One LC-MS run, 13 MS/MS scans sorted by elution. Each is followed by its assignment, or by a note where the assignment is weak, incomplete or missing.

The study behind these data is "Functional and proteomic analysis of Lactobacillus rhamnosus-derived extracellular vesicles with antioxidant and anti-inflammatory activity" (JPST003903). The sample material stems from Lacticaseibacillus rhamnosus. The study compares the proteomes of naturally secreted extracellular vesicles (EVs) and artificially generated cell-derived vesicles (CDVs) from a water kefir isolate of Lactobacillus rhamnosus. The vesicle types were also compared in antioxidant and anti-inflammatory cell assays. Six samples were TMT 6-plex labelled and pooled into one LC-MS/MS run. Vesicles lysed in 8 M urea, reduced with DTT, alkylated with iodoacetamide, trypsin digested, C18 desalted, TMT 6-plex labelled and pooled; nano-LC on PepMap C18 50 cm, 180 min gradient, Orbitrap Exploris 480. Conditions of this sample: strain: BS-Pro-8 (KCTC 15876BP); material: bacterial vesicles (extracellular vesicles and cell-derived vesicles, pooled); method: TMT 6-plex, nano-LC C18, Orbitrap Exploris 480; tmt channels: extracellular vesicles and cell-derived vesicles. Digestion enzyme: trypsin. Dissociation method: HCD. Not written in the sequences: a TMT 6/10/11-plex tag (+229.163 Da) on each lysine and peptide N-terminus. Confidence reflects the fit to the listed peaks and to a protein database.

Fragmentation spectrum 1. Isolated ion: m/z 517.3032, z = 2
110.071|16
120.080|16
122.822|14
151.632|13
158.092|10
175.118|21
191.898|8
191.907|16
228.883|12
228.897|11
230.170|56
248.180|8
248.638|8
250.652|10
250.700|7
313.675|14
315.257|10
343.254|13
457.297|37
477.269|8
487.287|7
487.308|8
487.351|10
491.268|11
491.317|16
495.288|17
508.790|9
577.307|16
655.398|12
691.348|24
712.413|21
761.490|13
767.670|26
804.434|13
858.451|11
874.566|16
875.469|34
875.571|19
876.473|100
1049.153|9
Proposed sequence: INPTGFR, probable
Precursor error: -0.1 ppm
Order taken from the database: P3-T4
Peak labels:
  175.118 y1
  577.307 y5
  691.348 y6
  343.254 b1
  457.297 b2
  655.398 b4
  712.413 b5
  158.092 y1-NH3
  315.257 a1
  508.790 p-NH3^2
  120.080 F immonium
  230.170 tag ion

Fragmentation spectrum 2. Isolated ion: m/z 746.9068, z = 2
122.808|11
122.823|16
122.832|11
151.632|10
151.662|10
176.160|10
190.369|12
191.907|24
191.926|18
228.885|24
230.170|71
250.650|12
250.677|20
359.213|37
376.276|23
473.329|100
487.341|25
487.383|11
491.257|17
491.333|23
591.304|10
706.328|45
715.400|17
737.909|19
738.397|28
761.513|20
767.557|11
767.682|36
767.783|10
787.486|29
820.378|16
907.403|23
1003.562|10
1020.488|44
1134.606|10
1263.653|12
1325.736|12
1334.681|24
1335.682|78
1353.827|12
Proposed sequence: EMTDNSLPK, confident
Precursor error: -1.2 ppm
Order taken from the database: none
Peak labels:
  376.276 y1
  473.329 y2
  787.486 y5
  1003.562 y7
  1134.606 y8
  359.213 b1
  591.304 b3
  706.328 b4
  820.378 b5
  907.403 b6
  1020.488 b7
  737.909 p-H2O^2
  738.397 p-NH3^2
  230.170 tag ion

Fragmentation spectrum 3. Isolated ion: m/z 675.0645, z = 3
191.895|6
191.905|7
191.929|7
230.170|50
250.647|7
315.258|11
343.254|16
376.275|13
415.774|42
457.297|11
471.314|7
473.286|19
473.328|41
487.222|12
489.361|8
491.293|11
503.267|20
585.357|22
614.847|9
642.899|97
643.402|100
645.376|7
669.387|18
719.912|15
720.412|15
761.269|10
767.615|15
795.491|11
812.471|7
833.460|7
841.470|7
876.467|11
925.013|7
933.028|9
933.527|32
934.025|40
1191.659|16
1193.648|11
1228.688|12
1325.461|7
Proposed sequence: INQPLPADDNALRK, confident
Precursor error: +4.4 ppm
Order taken from the database: P4-L5, P6-D8, N10-R13
Peak labels:
  376.275 y1
  415.774 y5^2
  473.286 y6^2
  1228.688 y9
  614.847 y9^2
  719.912 y11^2
  343.254 b1
  457.297 b2
  585.357 b3
  795.491 b5
  1193.648 b9
  315.258 a1
  669.387 p-NH3^3
  230.170 tag ion
  720.412 y11^2 iso1

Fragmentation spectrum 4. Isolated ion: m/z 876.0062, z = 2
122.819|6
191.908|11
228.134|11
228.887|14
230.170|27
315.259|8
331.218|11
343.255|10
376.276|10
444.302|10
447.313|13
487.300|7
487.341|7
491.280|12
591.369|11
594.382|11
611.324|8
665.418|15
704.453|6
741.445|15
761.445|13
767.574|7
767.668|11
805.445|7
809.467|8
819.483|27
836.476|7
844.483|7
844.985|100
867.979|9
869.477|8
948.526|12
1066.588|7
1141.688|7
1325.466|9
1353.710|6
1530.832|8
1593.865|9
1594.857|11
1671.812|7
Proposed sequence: ILEGTIANVPPQGGR, possible
Peak labels:
  611.324 y6
  343.255 b1
  315.259 a1
  230.170 tag ion

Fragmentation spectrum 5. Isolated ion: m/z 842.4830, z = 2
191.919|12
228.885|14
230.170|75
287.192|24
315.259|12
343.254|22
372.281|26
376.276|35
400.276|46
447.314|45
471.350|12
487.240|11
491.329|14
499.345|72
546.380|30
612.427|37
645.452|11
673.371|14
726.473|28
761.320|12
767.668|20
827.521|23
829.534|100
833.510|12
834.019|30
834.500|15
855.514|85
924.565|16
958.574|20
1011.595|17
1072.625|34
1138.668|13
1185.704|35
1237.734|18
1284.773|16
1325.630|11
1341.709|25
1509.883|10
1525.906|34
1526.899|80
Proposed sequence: ISNESPIAQGLIGR, probable
Precursor error: -0.2 ppm
Order taken from the database: S2-E4, P6-R14
Peak labels:
  924.565 y9
  1011.595 y10
  1341.709 y13
  343.254 b1
  673.371 b4
  315.259 a1
  230.170 tag ion
Likely also present: GIVLNEPSVVAK [z=2] - y1 376.276, b2 400.276, y2 447.314, b3 499.345, y3 546.380, b4 612.427, y4 645.452, b5 726.473, y6 829.534, b6 855.514, y7 958.574, y8 1072.625, b9 1138.668, y9 1185.704, b10 1237.734, y10 1284.773

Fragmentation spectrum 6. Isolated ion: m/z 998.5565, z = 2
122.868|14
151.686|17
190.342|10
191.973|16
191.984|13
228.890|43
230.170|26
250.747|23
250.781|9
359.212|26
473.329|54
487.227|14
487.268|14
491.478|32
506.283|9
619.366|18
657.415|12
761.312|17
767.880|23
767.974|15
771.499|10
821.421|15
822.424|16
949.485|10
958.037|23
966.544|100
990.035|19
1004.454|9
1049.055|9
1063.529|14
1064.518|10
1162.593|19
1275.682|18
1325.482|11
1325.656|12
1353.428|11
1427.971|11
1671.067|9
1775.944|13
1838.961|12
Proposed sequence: EFLSDQNVITM(+15.99)PK, probable
Precursor error: +11.6 ppm
Order taken from the database: S4-D5, T10-M11, P12-K13
Peak labels:
  473.329 y2
  359.212 b1
  506.283 b2
  619.366 b3
  821.421 b5
  949.485 b6
  1063.529 b7
  1162.593 b8
  1275.682 b9
  657.415 y4-CH4SO
  966.544 p-CH4SO^2
  990.035 p-NH3^2
  230.170 tag ion
  822.424 b5 iso1

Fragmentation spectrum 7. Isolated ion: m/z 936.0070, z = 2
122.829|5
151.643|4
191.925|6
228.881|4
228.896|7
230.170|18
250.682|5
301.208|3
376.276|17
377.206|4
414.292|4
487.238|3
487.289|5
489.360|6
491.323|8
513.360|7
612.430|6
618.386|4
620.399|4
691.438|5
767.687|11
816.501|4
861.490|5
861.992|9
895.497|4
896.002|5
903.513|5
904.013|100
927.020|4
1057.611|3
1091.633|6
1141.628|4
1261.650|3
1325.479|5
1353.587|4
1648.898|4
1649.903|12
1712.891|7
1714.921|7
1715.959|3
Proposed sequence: M(+15.99)QQFGLTEAMLK, probable
Precursor error: -5.5 ppm
Order taken from the database: Q2-F4, G5-E8
Peak labels:
  376.276 y1
  489.360 y2
  620.399 y3
  691.438 y4
  1091.633 y8
  377.206 b1
  903.513 y6-H2O
  904.013 p-CH4SO^2
  230.170 tag ion

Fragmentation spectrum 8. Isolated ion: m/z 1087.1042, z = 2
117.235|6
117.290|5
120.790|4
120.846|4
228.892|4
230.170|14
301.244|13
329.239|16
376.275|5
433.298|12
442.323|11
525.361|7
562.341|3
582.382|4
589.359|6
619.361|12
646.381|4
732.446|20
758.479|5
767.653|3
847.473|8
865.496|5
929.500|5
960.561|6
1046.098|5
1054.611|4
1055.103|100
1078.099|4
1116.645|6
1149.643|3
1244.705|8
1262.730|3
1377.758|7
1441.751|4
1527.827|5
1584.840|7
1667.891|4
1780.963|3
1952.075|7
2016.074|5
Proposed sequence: VLM(+15.99)GPGEGAGVIDIGEGK, confident
Precursor error: +3.3 ppm
Order taken from the database: P5-E7, G8-A9, G10-V11
Peak labels:
  376.275 y1
  433.298 y2
  562.341 y3
  619.361 y4
  732.446 y5
  847.473 y6
  960.561 y7
  1116.645 y9
  1244.705 y11
  1527.827 y14
  1584.840 y15
  329.239 b1
  442.323 b2
  589.359 b3
  646.381 b4
  929.500 b7
  1441.751 b13
  1667.891 y16-CH4SO
  1780.963 y17-CH4SO
  525.361 b3-CH4SO
  582.382 b4-CH4SO
  865.496 b7-CH4SO
  1149.643 b11-CH4SO
  1262.730 b12-CH4SO
  1377.758 b13-CH4SO
  301.244 a1
  1055.103 p-CH4SO^2
  1078.099 p-H2O^2
  230.170 tag ion

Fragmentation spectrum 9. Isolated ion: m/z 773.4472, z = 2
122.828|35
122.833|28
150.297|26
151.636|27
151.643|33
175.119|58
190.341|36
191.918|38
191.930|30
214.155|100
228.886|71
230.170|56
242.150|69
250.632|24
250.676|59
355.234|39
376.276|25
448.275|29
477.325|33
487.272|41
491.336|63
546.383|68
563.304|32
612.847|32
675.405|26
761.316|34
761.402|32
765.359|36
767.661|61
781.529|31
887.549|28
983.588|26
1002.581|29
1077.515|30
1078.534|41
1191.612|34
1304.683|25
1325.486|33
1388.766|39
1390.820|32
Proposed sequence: FADSDLIGIPLR, probable
Precursor error: +2.1 ppm
Order taken from the database: F1-A2, S4-D5, L6-L11
Peak labels:
  175.119 y1
  781.529 y7
  983.588 y9
  448.275 b2
  563.304 b3
  765.359 b5
  230.170 tag ion

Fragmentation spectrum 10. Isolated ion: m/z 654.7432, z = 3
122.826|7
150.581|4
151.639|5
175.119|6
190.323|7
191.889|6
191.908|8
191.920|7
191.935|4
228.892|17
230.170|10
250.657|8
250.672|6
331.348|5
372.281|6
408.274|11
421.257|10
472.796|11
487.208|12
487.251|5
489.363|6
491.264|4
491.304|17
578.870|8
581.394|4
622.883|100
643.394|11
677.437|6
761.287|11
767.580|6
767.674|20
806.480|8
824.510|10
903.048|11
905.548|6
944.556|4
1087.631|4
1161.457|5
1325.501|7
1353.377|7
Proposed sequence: KLDEIVETSLK, confident
Precursor error: +3.1 ppm
Order taken from the database: K1-D3, T8-S9, L10-K11
Peak labels:
  489.363 y2
  677.437 y4
  806.480 y5
  905.548 y6
  408.274 b3^2
  472.796 b4^2
  578.870 b6^2
  643.394 b7^2
  230.170 tag ion

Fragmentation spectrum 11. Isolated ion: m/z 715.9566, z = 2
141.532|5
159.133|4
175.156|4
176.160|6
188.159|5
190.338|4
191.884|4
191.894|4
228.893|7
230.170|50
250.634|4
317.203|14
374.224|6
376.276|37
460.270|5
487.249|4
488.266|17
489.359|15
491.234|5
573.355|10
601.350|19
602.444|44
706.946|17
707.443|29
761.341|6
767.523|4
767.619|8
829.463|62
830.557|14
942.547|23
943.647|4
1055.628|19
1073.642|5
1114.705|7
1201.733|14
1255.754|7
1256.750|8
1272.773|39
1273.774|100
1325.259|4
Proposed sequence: SGNLLDLLK, confident
Precursor error: +5.3 ppm
Order taken from the database: L5-D6
Peak labels:
  376.276 y1
  489.359 y2
  602.444 y3
  830.557 y5
  943.647 y6
  1114.705 y8
  317.203 b1
  374.224 b2
  488.266 b3
  601.350 b4
  829.463 b6
  942.547 b7
  1055.628 b8
  460.270 a3
  573.355 a4
  706.946 p-H2O^2
  707.443 p-NH3^2
  230.170 tag ion

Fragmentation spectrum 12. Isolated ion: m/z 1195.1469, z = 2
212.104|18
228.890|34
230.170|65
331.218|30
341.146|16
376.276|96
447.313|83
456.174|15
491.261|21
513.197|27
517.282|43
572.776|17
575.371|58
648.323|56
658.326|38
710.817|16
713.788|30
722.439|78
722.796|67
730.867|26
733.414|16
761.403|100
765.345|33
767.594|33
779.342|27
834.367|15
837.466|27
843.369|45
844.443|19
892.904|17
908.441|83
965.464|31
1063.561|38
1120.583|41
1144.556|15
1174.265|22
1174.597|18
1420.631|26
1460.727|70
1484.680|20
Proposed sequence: TPDDLPEFNQAMLAQLK, probable
Precursor error: +1.2 ppm
Order taken from the database: P2-D4, L5-F8, N9-L16
Peak labels:
  376.276 y1
  331.218 b1
  658.326 b4
  1144.556 b8
  230.170 tag ion

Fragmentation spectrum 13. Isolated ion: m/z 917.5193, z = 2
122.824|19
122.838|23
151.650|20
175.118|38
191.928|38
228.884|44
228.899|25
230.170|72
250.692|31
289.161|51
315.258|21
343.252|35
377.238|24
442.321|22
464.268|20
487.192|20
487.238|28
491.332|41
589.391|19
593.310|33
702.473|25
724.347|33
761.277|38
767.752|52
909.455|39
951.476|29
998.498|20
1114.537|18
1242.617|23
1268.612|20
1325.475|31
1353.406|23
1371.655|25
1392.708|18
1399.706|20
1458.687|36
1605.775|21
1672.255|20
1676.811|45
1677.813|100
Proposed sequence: IVFILGAGSLETDGGR, probable
Precursor error: +2.3 ppm
Order taken from the database: L5-D13
Peak labels:
  175.118 y1
  289.161 y3
  1392.708 y14
  343.252 b1
  442.321 b2
  589.391 b3
  702.473 b4
  1114.537 y12-H2O
  315.258 a1
  230.170 tag ion
Likely also present: FSEMLNYTALFNR [z=2] - b2 464.268, b3 593.310, b4 724.347, b6 951.476, y8 998.498, b10 1399.706